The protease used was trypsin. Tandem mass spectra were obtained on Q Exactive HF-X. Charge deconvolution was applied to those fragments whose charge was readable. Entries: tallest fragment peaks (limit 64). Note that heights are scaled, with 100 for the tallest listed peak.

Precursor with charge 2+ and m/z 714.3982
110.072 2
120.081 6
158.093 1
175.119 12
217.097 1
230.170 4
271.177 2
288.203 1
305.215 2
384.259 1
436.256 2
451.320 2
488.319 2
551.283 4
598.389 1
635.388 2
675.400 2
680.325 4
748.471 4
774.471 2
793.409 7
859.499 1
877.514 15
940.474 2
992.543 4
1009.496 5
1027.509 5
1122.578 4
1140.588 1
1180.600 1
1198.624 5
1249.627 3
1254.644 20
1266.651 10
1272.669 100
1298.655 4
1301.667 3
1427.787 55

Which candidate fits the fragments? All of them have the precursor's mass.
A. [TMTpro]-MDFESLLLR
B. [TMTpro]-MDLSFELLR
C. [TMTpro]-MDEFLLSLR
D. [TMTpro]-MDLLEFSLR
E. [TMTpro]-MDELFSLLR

Answer: E

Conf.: high
Peak assignments:
175.119	y_1
288.203	y_2
488.319	y_4
635.388	y_5
748.471	y_6
877.514	y_7
992.543	y_8
436.256	b_1
551.283	b_2
680.325	b_3
793.409	b_4
940.474	b_5
1027.509	b_6
1140.588	b_7
158.093	y_1-17
271.177	y_2-17
384.259	y_3-17
859.499	y_7-18
1009.496	b_6-18
1122.578	b_7-18
1427.787	precursor
120.081	imm. F
305.215	cleaved tag